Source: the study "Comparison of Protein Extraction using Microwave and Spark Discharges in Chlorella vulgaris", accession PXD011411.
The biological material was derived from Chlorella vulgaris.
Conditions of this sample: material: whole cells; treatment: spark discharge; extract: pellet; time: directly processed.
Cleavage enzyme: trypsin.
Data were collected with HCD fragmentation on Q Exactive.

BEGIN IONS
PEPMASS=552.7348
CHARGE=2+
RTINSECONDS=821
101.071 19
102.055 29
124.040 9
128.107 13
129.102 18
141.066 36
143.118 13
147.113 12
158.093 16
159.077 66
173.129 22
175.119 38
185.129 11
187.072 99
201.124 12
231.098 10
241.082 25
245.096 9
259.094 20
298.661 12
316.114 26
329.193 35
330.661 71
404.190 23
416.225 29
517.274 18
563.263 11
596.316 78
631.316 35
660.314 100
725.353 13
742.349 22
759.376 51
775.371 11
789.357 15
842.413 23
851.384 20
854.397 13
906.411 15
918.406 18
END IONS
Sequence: GEEEPM[Oxidation]SPGR
Chance of being right: 0.99
Molecular formula: C43H69N13O19S
Calculated mass: 1103.4553 Da
Precursor mass error: -0.3 ppm
Matched intensity: 66%
Bond coverage: 7 of 9
Source protein: Uncharacterized protein (D9Q98_000173, A0A9D4Z1D9)
Location: 34-43
Precursor neutral mass: 1103.455 Da
Order not shown by the fragments: G1-E2, P8-G9
Assigned peaks: 175.119 is y1 | 329.193 is y3 | 416.225 is y4 | 563.263 is y5 | 660.314 is y6 | 330.661 is y6++ | 789.357 is y7 | 918.406 is y8 | 187.072 is b2 | 316.114 is b3 | 158.093 is y1-NH3 | 596.316 is y6-CH4SO | 298.661 is y6-CH4SO++ | 725.353 is y7-CH4SO | 854.397 is y8-CH4SO | 159.077 is a2 | 231.098 is internal EE-CO | 241.082 is internal EE-H2O | 245.096 is internal PM[Oxidation] | 259.094 is internal EE | 102.055 is immonium E